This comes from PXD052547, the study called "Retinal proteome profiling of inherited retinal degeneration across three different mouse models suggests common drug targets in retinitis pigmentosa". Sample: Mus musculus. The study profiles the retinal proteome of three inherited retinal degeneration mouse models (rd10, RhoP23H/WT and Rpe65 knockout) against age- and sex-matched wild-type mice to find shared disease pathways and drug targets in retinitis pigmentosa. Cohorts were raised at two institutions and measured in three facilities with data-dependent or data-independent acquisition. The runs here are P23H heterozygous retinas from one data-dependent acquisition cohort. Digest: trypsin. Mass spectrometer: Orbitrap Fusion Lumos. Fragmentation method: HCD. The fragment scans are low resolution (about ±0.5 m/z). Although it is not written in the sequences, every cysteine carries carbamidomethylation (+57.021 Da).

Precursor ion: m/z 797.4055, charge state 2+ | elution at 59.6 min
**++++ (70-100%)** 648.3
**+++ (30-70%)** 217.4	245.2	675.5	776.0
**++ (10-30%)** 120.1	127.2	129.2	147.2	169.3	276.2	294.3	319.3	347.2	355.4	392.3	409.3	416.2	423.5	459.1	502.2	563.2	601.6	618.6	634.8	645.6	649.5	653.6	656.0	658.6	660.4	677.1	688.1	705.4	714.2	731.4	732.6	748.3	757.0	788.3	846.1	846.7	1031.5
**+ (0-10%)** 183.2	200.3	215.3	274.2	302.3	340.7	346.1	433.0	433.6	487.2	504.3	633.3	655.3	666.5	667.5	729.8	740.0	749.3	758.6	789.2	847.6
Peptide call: LMFK(+43.01)NAPTPQEFK
Confidence in the match: fairly high
PTMs: carbamylation on K4
Precursor error: -3.5 ppm
Explained intensity: 42%
Bond coverage: 8 of 12
Protein: Neural cell adhesion molecule 1 (Ncam1, P13595)
Order not fixed by the main ion series: L1-M2, P7-T8, P9-E11
Ions assigned: 120.1 imm(F), 129.2 y(1)-H2O, 147.2 y(1), 217.4 a(2), 245.2 b(2), 276.2 y(2)-H2O, 294.3 y(2), 392.3 b(3), 563.2 b(4), 648.3 y(5), 649.5 y(5) 13C, 660.4 b(5)-NH3, 675.5 y(11)++, 677.1 b(5), 731.4 b(6)-NH3 or y(6)-H2O, 748.3 b(6), 788.3 p-H2O++, 1031.5 y(9)